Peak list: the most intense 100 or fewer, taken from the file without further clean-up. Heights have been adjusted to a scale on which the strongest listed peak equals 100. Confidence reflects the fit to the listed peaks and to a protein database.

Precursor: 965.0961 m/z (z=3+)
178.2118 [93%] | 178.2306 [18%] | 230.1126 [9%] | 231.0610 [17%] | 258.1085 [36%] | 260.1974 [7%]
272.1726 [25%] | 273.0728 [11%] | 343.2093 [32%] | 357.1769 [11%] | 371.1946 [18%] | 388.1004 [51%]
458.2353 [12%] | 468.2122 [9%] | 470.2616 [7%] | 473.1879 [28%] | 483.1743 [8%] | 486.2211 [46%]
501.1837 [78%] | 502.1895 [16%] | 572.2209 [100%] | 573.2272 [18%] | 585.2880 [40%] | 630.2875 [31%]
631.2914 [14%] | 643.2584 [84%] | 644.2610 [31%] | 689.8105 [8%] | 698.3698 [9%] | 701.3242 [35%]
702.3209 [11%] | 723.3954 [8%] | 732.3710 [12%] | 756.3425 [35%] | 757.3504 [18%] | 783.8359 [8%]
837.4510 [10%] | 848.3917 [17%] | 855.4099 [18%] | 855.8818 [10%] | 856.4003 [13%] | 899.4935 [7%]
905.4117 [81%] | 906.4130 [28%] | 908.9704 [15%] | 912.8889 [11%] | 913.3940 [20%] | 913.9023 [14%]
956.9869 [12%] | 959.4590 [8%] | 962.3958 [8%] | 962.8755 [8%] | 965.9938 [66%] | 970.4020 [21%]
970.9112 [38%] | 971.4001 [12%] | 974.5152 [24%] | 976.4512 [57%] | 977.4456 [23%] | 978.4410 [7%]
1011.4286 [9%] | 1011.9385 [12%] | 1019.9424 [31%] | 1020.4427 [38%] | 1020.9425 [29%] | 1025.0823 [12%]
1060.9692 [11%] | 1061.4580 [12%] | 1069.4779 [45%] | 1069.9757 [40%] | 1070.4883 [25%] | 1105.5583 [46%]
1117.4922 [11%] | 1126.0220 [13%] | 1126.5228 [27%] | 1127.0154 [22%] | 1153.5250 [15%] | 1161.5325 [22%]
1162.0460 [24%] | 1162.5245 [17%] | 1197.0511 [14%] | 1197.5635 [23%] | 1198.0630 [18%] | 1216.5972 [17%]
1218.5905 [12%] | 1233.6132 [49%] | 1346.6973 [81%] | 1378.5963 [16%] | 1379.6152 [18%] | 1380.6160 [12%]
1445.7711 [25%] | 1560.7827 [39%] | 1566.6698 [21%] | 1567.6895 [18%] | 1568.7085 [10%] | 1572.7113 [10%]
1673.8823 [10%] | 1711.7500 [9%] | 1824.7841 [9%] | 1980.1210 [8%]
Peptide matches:
  [Acetyl]-DDDIAALVVDNGSGMC[Carbamidomethyl]K[GG]AGFAGDDAPR, probability 99%
Modifications: acetylation on the N-terminus, carbamidomethylation on C16 and a diglycine remnant of ubiquitin on K17 | Mass error: +0.4 ppm | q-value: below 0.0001 | Protein match: Actin, cytoplasmic 1 (ACTB, P60709) | Position in protein: 2-28 | Taxon: Homo sapiens | Neutral mass: 2892.266 Da
Annotated peaks: b5 572.2209, b6 643.2584, y9 905.4117, b4 501.1837, y10 976.4512, b3 388.1004, y20 2+ 1069.4779, y20 2+ 13C 1069.9757, y19 2+ 13C 1020.4427, y18 2+ 13C 970.9112, y7 701.3242, b7 756.3425, y3 343.2093, b6 13C 644.2610, y6 630.2875, y19 2+ 1019.9424, y19 2+ 13C2 1020.9425, a4 473.1879, y9 13C 906.4130, y21 2+ 13C 1126.5228, y2 272.1726, y21 2+ 13C2 1127.0154, y22 2+ 1161.5325, y14 1566.6698, y18 2+ 970.4020, y17 2+ 13C 913.3940, internal DIAA 371.1946, b8 855.4099, b5 13C 573.2272, b7 13C 757.3504, y8 848.3917, internal DD 231.0610, b4 13C 502.1895, y6 13C 631.2914, y23 2+ 1197.0511, y17 2+ 13C2 913.9023, y21 2+ 1126.0220, y4 458.2353, y11 1218.5905, y19-NH3 2+ 13C 1011.9385, y21-NH3 2+ 1117.4922, y20-NH3 2+ 1060.9692, y7 13C 702.3209, y17 2+ 912.8889, b2 273.0728, y16 2+ 855.8818, y19-NH3 2+ 1011.4286, y17 1824.7841, b4-H2O 483.1743, y14 2+ 783.8359, y12 2+ 689.8105

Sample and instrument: Sample: Homo sapiens. Recorded for this sample: strain: HEK293T; material: cells; extract: K-ε-GG ubiquitin remnant peptide enrichment. Digest: trypsin. Acquisition: HCD on Orbitrap Fusion Lumos.